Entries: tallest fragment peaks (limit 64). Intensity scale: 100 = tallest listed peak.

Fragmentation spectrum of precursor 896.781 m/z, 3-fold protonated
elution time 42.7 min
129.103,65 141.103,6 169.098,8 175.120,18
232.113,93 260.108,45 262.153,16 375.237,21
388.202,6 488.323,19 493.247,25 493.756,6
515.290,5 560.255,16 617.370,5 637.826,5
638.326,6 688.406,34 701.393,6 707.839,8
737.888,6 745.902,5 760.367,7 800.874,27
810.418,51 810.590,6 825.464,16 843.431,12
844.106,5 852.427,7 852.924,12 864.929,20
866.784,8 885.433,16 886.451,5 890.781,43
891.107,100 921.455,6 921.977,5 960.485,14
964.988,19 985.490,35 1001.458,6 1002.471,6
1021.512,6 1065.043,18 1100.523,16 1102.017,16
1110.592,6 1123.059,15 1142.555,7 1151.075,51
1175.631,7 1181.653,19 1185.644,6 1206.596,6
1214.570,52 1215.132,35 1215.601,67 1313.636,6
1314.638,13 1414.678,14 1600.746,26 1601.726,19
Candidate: C[+57.0215]VKGDSLSLKGETVNDC[+57.0215]HAEIISR
Confidence: 0.99
Formula: C110H186N34O40S2 | Explained intensity: 74% | Bond coverage: 20 of 23 | Source protein: Double-stranded RNA-specific adenosine deaminase (ADAR, P55265) | Location: 893-916 | Measured neutral mass: 2687.321 Da
Ions assigned: 175.120 y1, 262.153 y2, 375.237 y3, 488.323 y4, 617.370 y5, 688.406 y6, 825.464 y7, 985.490 y8, 493.247 y8^2, 1100.523 y9, 1214.570 y10, 1313.636 y11, 1414.678 y12, 707.839 y12^2, 1600.746 y14, 800.874 y14^2, 864.929 y15^2, 921.455 y16^2, 964.988 y17^2, 1021.512 y18^2, 1065.043 y19^2, 1151.075 y21^2, 1215.132 y22^2, 810.418 y22^3, 260.108 b2, 388.202 b3, 560.255 b5, 760.367 b7, 960.485 b9, 637.826 b12^2, 737.888 b14^2, 852.427 b16^2, 1142.555 y21-NH3^2, 1206.596 y22-NH3^2, 843.431 b16-H2O^2, 232.113 a2, 890.781 parent-H2O^3, 891.107 parent-NH3^3, 638.326 b12^2 iso1, 852.924 b16^2 iso1

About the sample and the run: Taxonomy: Homo sapiens. Recorded for this sample: extract: whole proteome; method: triplex SILAC (light/medium/heavy), basic reversed-phase fractionation, Q Exactive; silac mix: light DMSO, medium lenalidomide 1 uM, heavy lenalidomide 10 uM; fraction: 22. The sample was digested using trypsin. Spectra were acquired by HCD fragmentation.